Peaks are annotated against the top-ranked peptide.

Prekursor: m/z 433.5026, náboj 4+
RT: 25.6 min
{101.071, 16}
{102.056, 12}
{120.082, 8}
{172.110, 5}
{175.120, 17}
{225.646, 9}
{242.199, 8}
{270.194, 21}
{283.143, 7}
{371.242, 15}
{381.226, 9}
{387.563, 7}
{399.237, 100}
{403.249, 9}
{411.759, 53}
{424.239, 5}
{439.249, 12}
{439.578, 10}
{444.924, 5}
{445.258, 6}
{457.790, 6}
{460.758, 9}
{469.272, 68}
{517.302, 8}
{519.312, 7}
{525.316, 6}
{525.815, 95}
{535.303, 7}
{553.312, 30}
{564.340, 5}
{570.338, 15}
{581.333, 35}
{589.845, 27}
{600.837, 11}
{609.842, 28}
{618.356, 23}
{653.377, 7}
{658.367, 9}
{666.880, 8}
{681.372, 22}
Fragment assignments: imm. Q = 101.071 | imm. E = 102.056 | y1 = 175.120 | a2 = 242.199 | b2 = 270.194 | PGQ internal = 283.143 | a3 = 371.242 | b3-H2O = 381.226 | b3 = 399.237 | y6-NH3(2+) = 403.249 | y6(2+) = 411.759 | y11(3+) = 444.924 | y11(3+) isotope = 445.258 | y7-NH3(2+) = 460.758 | y7(2+) = 469.272 | y8-NH3(2+) = 517.302 | a5 = 525.316 | y8(2+) = 525.815 | b5-H2O = 535.303 | b5 = 553.312 | y4-NH3 = 564.340 | y9-NH3(2+) = 581.333 | y9(2+) = 589.845 | y10-NH3(2+) = 609.842 | y10(2+) = 618.356 | a6 = 653.377 | y11-NH3(2+) = 658.367 | y11(2+) = 666.880 | b6 = 681.372
Interpretation: RIEPGQLDQLLHRR
Assignment confidence: confident, 99%
Mods: none
Calculated mass: 1729.9700 Da
Share of listed intensity explained: 87%
Bonds covered: 8 of 13
Order not fixed by the main ion series: R1-I2, Q9-R13

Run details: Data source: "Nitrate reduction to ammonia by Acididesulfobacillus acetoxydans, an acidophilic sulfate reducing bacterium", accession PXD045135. The sample was prepared from Acididesulfobacillus acetoxydans. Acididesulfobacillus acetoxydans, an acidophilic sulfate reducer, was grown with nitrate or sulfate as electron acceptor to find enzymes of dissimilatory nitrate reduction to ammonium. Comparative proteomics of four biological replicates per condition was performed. Enzyme: trypsin. Tandem mass spectra were obtained on Orbitrap Exploris 480 by means of HCD fragmentation.